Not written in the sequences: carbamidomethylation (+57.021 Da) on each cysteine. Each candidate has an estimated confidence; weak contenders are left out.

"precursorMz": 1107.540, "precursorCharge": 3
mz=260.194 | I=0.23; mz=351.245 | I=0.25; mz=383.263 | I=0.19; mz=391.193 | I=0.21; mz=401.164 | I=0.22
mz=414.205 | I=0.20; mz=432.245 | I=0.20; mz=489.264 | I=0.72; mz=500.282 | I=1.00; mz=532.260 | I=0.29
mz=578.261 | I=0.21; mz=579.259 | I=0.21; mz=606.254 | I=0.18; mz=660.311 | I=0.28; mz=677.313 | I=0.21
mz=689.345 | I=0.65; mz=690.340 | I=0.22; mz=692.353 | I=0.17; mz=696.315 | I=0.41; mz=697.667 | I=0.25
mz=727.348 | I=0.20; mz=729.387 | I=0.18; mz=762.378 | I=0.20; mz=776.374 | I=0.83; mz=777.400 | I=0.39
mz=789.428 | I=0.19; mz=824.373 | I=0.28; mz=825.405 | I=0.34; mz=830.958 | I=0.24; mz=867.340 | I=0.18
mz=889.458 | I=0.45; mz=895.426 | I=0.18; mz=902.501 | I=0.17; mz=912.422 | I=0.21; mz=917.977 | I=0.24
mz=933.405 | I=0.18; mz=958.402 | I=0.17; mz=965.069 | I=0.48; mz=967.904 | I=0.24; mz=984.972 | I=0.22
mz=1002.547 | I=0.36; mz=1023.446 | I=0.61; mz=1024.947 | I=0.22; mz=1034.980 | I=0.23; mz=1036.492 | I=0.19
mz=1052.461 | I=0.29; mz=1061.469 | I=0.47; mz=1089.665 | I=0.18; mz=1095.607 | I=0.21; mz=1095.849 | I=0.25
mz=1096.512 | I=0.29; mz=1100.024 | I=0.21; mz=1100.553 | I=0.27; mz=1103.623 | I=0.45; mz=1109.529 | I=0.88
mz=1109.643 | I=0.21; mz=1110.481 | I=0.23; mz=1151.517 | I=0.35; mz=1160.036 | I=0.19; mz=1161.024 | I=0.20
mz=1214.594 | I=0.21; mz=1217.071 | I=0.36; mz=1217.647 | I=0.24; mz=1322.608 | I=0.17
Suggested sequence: TTSELYQAFYDAQEDTSIGVVLLSAEGPSTK - 0.60
Explained peaks: 432.25 (y4) | 489.26 (y5) | 689.35 (y7) | 776.37 (y8) | 889.46 (y9) | 1002.55 (y10) | 532.26 (b5) | 401.16 (b4-H2O) | 677.31 (b6-H2O)

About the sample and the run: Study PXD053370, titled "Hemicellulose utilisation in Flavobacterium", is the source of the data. Species sampled: Flavobacterium sp. F52. Experimental condition: strain: DSM2064 (UW101); material: whole cells; medium: minimal A medium with xyloglucan. Digestion of the proteins employed trypsin. Instrument = Orbitrap Fusion.